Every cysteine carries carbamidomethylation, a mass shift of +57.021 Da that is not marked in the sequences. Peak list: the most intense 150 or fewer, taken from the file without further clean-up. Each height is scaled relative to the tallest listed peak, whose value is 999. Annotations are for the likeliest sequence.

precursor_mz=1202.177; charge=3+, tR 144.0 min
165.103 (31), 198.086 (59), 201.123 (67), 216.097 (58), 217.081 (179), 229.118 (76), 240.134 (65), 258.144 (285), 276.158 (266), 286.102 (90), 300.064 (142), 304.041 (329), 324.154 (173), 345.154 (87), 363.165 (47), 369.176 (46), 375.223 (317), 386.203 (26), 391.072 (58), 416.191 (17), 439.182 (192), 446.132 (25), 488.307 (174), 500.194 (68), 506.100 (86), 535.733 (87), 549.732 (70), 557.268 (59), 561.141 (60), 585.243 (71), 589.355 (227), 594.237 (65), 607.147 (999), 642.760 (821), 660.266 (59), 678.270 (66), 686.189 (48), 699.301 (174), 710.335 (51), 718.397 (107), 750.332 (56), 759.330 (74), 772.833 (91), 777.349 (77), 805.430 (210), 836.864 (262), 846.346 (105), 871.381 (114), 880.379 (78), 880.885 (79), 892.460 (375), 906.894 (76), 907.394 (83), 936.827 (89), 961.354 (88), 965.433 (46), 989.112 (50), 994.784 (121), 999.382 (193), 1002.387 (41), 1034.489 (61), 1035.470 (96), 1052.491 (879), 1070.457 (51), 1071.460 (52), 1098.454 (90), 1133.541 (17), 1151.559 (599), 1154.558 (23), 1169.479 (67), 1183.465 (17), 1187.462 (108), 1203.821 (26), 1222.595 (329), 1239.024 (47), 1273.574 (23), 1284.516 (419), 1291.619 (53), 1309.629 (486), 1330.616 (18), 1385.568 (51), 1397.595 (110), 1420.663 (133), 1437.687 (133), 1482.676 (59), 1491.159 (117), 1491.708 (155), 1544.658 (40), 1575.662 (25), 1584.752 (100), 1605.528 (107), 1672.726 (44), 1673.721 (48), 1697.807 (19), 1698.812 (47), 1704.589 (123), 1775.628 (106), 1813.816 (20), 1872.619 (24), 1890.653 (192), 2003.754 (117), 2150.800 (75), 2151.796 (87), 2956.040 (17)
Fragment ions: [(276.158, "y2"), (375.223, "y3"), (488.307, "y4"), (589.355, "y5"), (718.397, "y6"), (805.430, "y7"), (892.460, "y8"), (1052.491, "y9"), (1151.559, "y10"), (1222.595, "y11"), (1309.629, "y12"), (1437.687, "y13"), (1584.752, "y14"), (258.144, "y2-H2O"), (1034.489, "y9-H2O"), (1035.470, "y9-NH3"), (1133.541, "y10-H2O"), (1291.619, "y12-H2O"), (1420.663, "y13-NH3"), (710.335, "y13-H2O²⁺"), (1482.676, "y26-NH3²⁺"), (1605.528, "b13-NH3"), (1704.589, "b14-NH3"), (1775.628, "b15-NH3"), (1890.653, "b16-NH3"), (2003.754, "b17-NH3"), (2150.800, "b18-NH3"), (198.086, "int. QS-H2O"), (201.123, "int. DL-CO"), (216.097, "int. QS"), (217.081, "int. DT"), (229.118, "int. DL"), (324.154, "int. PPE"), (345.154, "int. FQS-H2O"), (363.165, "int. FQS"), (386.203, "int. QSAV"), (439.182, "int. PPED"), (2151.796, "b18-NH3 13C")]
Match: CCSDTPPEDCERDVADLFQSAVCSSETLVEK
Confidence in the match: 90%
Other candidates: none found
Molecular formula: C145H230N40O59S4
Calculated monoisotopic mass: 3603.5110 Da
Backbone bonds with an ion: 13 of 30
Order not fixed by the main ion series: C1-L17, E30-K31

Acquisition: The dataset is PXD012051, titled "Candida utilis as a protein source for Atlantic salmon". Source species: Salmo salar. Recorded for this sample: material: blood plasma. Proteins were cut into peptides with trypsin. For these measurements the instrument was Q Exactive.